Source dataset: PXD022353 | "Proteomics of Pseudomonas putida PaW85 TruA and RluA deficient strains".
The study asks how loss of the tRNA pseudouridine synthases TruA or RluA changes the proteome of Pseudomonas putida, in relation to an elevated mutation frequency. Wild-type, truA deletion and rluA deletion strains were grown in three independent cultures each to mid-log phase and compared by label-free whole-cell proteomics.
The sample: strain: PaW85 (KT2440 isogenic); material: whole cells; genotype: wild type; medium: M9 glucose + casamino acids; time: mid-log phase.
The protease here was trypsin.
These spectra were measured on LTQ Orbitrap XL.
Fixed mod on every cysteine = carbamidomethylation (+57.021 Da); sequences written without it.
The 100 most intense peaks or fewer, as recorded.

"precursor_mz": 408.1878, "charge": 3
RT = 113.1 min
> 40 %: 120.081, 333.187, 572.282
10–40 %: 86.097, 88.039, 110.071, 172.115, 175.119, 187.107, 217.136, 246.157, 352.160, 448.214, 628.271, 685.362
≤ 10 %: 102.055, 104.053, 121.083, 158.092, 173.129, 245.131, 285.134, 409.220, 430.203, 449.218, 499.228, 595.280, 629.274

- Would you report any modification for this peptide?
  Negative.

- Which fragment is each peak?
  - y1 +R, 175.119
- y2 +A, 246.157
- y3 +S, 333.187
- y4 +D, 448.214
- y5 +F, 595.280
- b3 +DVH, 352.160
- b4 +F, 499.228
- b5 +E, 628.271
- y1-NH3, 158.092
- y4-H2O, 430.203
- a1, 88.039
- a2, 187.107
- int HF, 285.134
- imm E, 102.055
- imm H, 110.071
- imm F, 120.081
- imm F isotope, 121.083
- y4 isotope, 449.218
- b5 isotope, 629.274

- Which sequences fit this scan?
  - DVHFEFDSAR 0.99

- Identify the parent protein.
  OmpA family protein (PP_1121, Q88NT3), residues 123 to 132.

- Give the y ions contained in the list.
  y1, y2, y3, y4 and y5.

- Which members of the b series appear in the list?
  b3, b4 and b5.

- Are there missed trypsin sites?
  Zero missed sites.